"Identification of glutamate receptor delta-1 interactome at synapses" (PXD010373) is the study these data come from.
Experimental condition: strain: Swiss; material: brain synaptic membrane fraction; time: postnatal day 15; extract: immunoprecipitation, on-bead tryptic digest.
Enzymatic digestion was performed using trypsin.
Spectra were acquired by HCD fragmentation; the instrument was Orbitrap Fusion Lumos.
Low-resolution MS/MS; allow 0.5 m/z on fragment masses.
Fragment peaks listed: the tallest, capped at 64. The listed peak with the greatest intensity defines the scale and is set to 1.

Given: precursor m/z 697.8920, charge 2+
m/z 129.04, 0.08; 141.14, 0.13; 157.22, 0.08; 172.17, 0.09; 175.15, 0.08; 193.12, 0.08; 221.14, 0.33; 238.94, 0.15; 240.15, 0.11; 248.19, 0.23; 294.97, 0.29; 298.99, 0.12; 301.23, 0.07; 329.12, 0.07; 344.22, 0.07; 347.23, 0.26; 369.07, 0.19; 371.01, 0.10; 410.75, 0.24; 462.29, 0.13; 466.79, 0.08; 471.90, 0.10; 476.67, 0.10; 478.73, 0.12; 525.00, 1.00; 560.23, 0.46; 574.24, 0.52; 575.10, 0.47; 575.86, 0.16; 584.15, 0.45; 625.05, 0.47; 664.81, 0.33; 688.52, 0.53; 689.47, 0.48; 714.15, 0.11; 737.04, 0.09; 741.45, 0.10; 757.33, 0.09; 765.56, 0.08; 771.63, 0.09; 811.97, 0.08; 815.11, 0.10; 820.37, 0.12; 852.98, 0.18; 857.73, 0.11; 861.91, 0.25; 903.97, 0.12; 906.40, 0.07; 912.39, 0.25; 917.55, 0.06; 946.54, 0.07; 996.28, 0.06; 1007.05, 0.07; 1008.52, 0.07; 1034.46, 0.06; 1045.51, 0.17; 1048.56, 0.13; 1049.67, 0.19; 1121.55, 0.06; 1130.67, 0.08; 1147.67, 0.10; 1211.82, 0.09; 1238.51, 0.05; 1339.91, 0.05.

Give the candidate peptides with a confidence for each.
* RAAALEAHLDVTK (0.99)

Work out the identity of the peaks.
y2 (248.19), y3-H2O (329.12), y3 (347.23), b8^2 (410.75), y4 (462.29), b10^2 (525.00), b11^2 (574.24), y11^2 (584.15), b12^2 (625.05), parent-H2O^2 (688.52), y7-H2O (765.56), b8 (820.37), y8 (912.39), y9-NH3 (1008.52), b10 (1048.56), b11-NH3 (1130.67), b11 (1147.67)